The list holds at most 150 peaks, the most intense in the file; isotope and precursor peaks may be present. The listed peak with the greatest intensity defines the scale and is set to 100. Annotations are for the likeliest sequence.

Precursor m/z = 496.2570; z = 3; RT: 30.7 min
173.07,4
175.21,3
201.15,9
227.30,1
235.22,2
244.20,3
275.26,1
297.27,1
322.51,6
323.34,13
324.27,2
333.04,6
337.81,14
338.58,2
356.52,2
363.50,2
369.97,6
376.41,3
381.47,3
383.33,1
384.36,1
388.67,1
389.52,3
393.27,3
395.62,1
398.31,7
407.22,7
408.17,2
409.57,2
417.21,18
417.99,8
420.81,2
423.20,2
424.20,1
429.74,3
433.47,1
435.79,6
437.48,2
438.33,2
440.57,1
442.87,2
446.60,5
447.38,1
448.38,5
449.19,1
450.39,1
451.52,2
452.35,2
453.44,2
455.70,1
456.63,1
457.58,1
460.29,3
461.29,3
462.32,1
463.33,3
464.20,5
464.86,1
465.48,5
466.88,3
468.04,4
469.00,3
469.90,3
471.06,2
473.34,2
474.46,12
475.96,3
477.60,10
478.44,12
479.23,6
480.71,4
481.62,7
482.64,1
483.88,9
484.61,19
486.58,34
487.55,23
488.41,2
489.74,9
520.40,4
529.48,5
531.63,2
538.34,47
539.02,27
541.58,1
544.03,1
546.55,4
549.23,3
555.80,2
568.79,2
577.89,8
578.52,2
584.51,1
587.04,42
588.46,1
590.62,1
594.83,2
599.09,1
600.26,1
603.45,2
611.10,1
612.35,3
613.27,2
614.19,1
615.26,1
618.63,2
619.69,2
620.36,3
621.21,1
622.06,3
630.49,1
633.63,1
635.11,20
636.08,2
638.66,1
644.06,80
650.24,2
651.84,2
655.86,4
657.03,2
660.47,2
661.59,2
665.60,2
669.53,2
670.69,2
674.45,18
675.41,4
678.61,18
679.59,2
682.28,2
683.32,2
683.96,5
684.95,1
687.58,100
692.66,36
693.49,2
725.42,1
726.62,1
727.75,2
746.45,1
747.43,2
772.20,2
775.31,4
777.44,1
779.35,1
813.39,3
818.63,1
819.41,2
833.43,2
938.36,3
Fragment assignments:
448.38: y4
674.45: y6 +PE
337.81: y6++
775.31: y7 +T
938.36: y8 +Y
538.34: y9++ +H
587.04: y10++ +P
644.06: y11++ +N
687.58: y12++ +S
201.15: b2 +LS
549.23: b5 +NPH
813.39: b7 +YT
577.89: y10-H2O++
678.61: y12-H2O++
449.19: y4 isotope
675.41: y6 isotope
Call: LSNPHYTPEISTK
Estimated probability: 99%
Close rivals: none found
Modifications: none | Formula: C66H103N17O22 | Calculated mass: 1485.7464 Da | Precursor error: +1.9 ppm | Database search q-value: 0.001 | Stretches of unproven order: P8-E9, I10-K13

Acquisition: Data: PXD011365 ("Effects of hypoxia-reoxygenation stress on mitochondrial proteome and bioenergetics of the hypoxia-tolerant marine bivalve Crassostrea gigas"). Sampled organism(s): Magallana gigas. Sample details: material: gill mitochondria. Peptides were generated by digestion with trypsin. The spectra were recorded with CID fragmentation. Expect fragment mass errors of up to 0.5 m/z.